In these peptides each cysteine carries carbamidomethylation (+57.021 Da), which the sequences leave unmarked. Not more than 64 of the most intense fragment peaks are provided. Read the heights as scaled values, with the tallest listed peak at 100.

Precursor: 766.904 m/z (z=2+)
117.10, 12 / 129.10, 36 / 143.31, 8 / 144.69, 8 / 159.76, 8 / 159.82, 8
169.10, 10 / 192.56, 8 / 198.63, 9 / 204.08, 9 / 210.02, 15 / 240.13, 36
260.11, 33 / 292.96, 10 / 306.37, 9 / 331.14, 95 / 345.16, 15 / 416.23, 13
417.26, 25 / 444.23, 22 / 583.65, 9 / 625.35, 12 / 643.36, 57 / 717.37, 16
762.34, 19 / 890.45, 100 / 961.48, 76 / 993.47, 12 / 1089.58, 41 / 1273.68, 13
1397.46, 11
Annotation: 890.45 -> y8; 331.14 -> b3; 961.48 -> y9; 643.36 -> b6; 1089.58 -> y10; 129.10 -> y1-H2O; 260.11 -> b2; 417.26 -> y3; 444.23 -> b4; 717.37 -> y13^2; 345.16 -> CAI internal; 416.23 -> a4; 625.35 -> b6-H2O; 169.10 -> AP internal
First choice: VCAIKAPGFGDNRK (confident, 99%)
Modified residues: only the fixed ones; Calculated mass: 1531.7929 Da; Share of listed intensity explained: 73%; Bond coverage: 7 of 13

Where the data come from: Origin (species): Brassica oleracea var. botrytis. MS/MS acquired on Q Exactive.